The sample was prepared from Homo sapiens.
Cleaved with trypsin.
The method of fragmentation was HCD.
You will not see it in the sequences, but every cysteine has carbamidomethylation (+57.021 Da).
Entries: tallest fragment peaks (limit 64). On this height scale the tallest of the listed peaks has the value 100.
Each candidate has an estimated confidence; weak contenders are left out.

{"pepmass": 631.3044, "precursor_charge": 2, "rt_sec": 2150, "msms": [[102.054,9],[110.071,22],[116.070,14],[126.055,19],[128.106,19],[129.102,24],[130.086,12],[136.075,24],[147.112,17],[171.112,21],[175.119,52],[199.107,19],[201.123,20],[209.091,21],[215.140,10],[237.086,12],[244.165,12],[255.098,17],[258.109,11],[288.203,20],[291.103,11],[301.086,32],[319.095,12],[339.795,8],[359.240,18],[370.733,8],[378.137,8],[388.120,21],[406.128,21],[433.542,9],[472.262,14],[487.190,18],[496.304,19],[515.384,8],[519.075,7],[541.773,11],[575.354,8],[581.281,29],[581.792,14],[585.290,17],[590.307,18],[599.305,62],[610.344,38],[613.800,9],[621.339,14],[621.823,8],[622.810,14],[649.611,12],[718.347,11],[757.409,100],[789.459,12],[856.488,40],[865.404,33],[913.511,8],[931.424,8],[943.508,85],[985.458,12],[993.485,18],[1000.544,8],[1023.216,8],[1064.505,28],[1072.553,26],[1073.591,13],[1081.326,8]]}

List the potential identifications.
(ac)-M(ox)ESVFNHAIR (confidence 0.99)

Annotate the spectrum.
imm E at 102.054, imm H at 110.071, y1 at 175.119, b2-CH4SO at 255.098, y2 at 288.203, a2 at 291.103, b2-H2O at 301.086, b2 at 319.095, y3 at 359.240, a3 at 378.137, b3-H2O at 388.120, b3 at 406.128, y8++ at 472.262, b4-H2O at 487.190, y4 at 496.304, prec-CH4SO++ at 599.305, y5 at 610.344, y6 at 757.409, y7 at 856.488, y8 at 943.508, y9 at 1072.553

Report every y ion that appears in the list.
y1, y2, y3, y4, y5, y6, y7, y8 and y9.

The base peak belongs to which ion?
For m/z 757.409, the assignment is y6: the last 6 residues (FNHAIR), charge 1+.

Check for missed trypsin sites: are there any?
Zero missed sites.